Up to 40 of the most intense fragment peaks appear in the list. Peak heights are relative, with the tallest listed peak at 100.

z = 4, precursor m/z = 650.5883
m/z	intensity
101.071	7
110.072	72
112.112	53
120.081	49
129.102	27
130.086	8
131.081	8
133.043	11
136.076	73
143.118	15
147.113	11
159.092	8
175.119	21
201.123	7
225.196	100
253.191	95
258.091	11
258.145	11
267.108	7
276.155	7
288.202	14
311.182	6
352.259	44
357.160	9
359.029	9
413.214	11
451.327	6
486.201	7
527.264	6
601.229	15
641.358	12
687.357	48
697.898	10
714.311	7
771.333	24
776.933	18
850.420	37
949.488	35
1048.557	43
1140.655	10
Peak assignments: 147.113 y1 +K, 276.155 y2 +E, 413.214 y3 +H, 641.358 y10^2, 697.898 y11^2 +I, 776.933 y13^2 +SA, 527.264 b4, 771.333 b6 +ED, 129.102 y1-H2O, 130.086 y1-NH3, 258.145 y2-H2O, 143.118 a1, 357.160 internal-PC(+57.02)V, 486.201 internal-PC(+57.02)VE, 601.229 internal-PC(+57.02)VED, 110.072 imm. H, 133.043 imm. C(cam), 136.076 imm. Y
Shortlist:
1. (+57.02)-LPC(+57.02)VEDYLSAILNRLC(+57.02)VLHEK (unlikely, 35%)

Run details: Sample organism: Rattus norvegicus. Recorded for this sample: method: nanoLC-MS/MS, data-dependent acquisition, label-free. Digest: trypsin.